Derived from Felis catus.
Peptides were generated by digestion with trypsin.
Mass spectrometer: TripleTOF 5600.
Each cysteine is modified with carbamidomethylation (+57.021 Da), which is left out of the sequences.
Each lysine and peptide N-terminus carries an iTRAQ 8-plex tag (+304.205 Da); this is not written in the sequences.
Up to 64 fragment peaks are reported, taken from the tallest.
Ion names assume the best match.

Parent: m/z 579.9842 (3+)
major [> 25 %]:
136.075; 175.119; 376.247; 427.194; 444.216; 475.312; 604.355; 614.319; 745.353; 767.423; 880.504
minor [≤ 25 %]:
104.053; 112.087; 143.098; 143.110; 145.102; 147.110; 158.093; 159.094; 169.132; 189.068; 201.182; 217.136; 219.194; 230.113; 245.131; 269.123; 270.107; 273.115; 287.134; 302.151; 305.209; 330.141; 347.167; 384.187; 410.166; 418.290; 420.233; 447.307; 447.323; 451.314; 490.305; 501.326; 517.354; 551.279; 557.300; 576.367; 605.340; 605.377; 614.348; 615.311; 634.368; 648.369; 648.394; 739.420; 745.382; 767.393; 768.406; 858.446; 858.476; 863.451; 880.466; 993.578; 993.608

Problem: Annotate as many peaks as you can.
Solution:
mz,ion
175.119,y1 +R
347.167,y3 +GD
444.216,y4 +P
557.300,y5 +I
614.319,y6 +G
745.353,y7 +M
858.446,y8 +L
376.247,b1 +A
475.312,b2 +V
604.355,b3 +E
767.423,b4 +Y
880.504,b5 +L
993.578,b6 +L
158.093,y1-NH3
273.115,y2-NH3
330.141,y3-NH3
427.194,y4-NH3
447.323,a2
576.367,a3
739.420,a4
189.068,internal MG
217.136,internal LM-CO
245.131,internal LM
270.107,internal PGD
302.151,internal LMG
104.053,immonium M
112.087,immonium R-NH3
136.075,immonium Y
305.209,intact tag

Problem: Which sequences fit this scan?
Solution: AVEYLLMGIPGDR
Confidence: 0.99

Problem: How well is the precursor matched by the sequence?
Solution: The m/z should be 579.9885 in theory, so the error is -7.5 ppm.

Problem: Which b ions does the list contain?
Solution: b1, b2, b3, b4, b5 and b6.

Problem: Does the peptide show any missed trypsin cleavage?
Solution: No, none.

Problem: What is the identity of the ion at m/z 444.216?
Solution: m/z 444.216 corresponds to y4, i.e. the last 4 residues (PGDR), charge 1+.